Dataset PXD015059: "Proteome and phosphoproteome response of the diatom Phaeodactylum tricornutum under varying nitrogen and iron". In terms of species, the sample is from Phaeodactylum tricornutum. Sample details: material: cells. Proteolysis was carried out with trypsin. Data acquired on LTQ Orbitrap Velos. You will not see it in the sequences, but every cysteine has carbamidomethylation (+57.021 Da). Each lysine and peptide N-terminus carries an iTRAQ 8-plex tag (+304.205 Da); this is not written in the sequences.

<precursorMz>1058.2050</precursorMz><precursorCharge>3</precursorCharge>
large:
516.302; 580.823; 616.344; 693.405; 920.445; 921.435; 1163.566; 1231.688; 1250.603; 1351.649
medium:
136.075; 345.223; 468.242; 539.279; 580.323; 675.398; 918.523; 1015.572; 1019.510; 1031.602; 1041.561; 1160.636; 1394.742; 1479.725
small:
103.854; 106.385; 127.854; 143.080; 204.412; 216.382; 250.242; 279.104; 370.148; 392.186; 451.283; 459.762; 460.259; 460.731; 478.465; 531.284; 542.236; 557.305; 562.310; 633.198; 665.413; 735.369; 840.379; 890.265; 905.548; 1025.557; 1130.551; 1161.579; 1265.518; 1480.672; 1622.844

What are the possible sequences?
STSLPQLEAYLDAQTSGSVPYEADAVR 99%

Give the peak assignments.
[(920.445, "y8"), (693.405, "b4"), (1163.566, "y11"), (1250.603, "y12"), (1231.688, "b9"), (1351.649, "y13"), (918.523, "b6"), (468.242, "internal PQLE"), (1394.742, "b10"), (136.075, "imm. Y"), (1019.510, "y9"), (345.223, "y3"), (580.323, "b3"), (1160.636, "b8"), (1031.602, "b7"), (675.398, "b4-H2O"), (539.279, "internal PQLEA"), (1479.725, "y14"), (1622.844, "b12"), (562.310, "b3-H2O"), (460.259, "y4"), (531.284, "y5"), (665.413, "a4"), (460.731, "y8^2")]

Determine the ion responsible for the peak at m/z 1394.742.
Ion: b10. m/z: 1394.742. Corresponds to the first 10 residues (STSLPQLEAY), charge 1+.

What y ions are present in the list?
y3, y4, y5, y8, y9, y11, y12, y13 and y14.